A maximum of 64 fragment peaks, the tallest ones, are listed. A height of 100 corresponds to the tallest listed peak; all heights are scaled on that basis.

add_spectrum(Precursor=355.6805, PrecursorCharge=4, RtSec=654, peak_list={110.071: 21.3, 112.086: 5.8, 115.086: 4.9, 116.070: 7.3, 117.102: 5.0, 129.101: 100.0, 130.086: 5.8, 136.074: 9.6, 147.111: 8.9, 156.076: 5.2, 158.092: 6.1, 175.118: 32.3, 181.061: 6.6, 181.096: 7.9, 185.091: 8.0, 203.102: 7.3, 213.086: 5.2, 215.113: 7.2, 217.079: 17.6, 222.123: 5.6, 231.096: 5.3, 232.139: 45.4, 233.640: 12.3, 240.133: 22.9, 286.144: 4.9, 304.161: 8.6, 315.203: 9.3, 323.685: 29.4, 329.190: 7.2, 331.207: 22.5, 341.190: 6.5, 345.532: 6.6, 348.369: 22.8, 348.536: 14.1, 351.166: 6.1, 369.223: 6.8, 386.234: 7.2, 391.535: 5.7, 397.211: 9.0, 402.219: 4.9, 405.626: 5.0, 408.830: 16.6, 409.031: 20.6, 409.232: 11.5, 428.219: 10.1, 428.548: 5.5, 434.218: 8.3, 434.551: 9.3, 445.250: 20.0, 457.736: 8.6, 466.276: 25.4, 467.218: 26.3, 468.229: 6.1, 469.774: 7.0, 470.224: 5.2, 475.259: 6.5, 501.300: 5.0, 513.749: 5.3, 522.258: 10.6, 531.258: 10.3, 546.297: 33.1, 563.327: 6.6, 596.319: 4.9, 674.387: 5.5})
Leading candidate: TEKEEEKTNVGR
Estimated probability: 99%
PTMs: none
Molecular formula: C57H98N18O24
Theoretical neutral mass: 1418.7001 Da
Bonds covered: 9 of 11
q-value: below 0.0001
Protein's organism: Homo sapiens
Measured neutral mass: 1418.693 Da
Fragment ions:
112.086 → imm. R-17
158.092 → y1-17
175.118 → y1
203.102 → a2
213.086 → b2-18
215.113 → y2-17
231.096 → b2
232.139 → y2
331.207 → y3
397.211 → y10^3+
402.219 → y7^2+
428.219 → y4-17
445.250 → y4
457.736 → y8-18^2+
470.224 → b4-18
522.258 → y9-18^2+
531.258 → y9^2+
546.297 → y5
674.387 → y6

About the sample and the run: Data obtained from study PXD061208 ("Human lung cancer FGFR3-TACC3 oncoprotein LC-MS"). Species sampled: Homo sapiens. The sample: strain: A549; material: cell lysate immunoprecipitate; extract: anti-FLAG immunoprecipitation. Enzyme: trypsin. Acquisition: HCD on Orbitrap Exploris 480.